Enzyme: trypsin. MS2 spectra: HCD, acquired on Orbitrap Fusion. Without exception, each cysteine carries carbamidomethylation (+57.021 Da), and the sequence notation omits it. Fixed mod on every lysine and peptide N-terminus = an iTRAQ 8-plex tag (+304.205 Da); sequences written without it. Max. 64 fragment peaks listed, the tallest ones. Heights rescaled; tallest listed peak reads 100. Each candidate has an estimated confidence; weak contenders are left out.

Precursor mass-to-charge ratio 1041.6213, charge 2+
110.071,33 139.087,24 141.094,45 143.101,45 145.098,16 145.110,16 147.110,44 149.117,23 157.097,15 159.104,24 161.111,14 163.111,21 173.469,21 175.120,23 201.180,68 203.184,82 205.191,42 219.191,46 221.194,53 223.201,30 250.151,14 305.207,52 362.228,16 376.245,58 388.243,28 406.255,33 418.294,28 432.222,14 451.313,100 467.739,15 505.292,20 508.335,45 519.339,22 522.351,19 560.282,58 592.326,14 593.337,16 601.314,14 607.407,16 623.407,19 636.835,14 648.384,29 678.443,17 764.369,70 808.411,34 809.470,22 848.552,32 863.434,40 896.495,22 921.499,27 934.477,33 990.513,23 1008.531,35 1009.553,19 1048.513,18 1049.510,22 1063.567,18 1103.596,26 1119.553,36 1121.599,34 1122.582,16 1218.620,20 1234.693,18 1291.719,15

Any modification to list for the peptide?
No, none.

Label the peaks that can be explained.
y1 +K at 451.313 | y2 +G at 508.335 | y3 +V at 607.407 | y4 +A at 678.443 | y6 +GL at 848.552 | b1 +T at 406.255 | b2 +I at 519.339 | b3 +E at 648.384 | b4 +C at 808.411 | b5 +I at 921.499 | b6 +S at 1008.531 | b7 +L at 1121.599 | b8 +I at 1234.693 | b9 +G at 1291.719 | b6-H2O at 990.513 | b7-H2O at 1103.596

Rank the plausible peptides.
TIECISLIGLAVGK
Confidence: 0.99
Further peaks fit a co-eluting peptide: AEGSDVANAVLDGADCIM(+15.99)LSGETAK [z=3] - b2 at 505.292 | y2 at 522.351 | b5 at 764.369 | b6 at 863.434 | y6 at 896.495 | b7 at 934.477 | b8 at 1048.513 | b9 at 1119.553 | b10 at 1218.620